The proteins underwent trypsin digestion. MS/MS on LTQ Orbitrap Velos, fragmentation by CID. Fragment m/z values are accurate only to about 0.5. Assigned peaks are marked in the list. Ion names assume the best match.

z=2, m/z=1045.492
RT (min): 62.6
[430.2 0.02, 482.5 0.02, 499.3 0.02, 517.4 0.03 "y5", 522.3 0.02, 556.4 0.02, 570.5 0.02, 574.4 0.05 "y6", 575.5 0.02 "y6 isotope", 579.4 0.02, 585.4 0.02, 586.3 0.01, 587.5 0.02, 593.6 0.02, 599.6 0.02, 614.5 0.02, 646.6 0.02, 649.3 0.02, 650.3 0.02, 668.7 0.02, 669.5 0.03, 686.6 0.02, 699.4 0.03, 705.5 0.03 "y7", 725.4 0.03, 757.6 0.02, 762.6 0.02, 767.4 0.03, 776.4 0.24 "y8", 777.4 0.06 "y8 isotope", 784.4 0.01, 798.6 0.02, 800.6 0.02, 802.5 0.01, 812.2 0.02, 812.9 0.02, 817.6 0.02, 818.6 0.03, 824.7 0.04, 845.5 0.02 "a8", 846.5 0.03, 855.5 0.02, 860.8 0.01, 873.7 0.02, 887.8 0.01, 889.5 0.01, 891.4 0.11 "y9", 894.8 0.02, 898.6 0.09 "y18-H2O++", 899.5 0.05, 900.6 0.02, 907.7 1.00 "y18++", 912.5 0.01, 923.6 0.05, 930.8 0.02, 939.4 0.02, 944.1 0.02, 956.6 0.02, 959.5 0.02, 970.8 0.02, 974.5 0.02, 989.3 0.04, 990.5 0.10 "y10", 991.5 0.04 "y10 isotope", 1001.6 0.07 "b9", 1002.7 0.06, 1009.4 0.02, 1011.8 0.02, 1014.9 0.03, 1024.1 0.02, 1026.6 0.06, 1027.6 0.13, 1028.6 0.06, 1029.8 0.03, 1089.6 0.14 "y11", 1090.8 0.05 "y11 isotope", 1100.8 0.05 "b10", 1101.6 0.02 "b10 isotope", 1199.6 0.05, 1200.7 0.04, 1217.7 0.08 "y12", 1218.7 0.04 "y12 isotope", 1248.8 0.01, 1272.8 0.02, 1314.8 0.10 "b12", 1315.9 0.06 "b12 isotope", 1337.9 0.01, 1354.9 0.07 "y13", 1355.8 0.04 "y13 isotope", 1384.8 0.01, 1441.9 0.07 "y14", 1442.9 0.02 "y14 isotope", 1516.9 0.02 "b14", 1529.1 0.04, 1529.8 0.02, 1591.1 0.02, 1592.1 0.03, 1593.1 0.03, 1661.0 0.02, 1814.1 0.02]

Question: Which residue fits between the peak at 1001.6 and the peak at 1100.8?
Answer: It works out to 99.2, which fits valine (V) (residue mass 99.1).

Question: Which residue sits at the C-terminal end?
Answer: Residue: arginine (R).

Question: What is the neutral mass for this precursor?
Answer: The expression (m/z − 1.00728) × 2 evaluates to 2088.969 Da.

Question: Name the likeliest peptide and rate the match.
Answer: {"LYPGMSSHQVVDAMGSGPTR": "confident, 99%"}

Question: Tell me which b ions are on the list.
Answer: b9, b10, b12 and b14.

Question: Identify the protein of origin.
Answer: Lipoprotein (MXAN_4425, Q1D427), residues 25 to 44.

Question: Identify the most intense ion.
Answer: What appears at m/z 907.7 is y18++, namely the last 18 residues (PGMSSHQVVDAMGSGPTR), charge 2+.

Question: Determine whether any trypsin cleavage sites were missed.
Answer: Missed cleavages: none.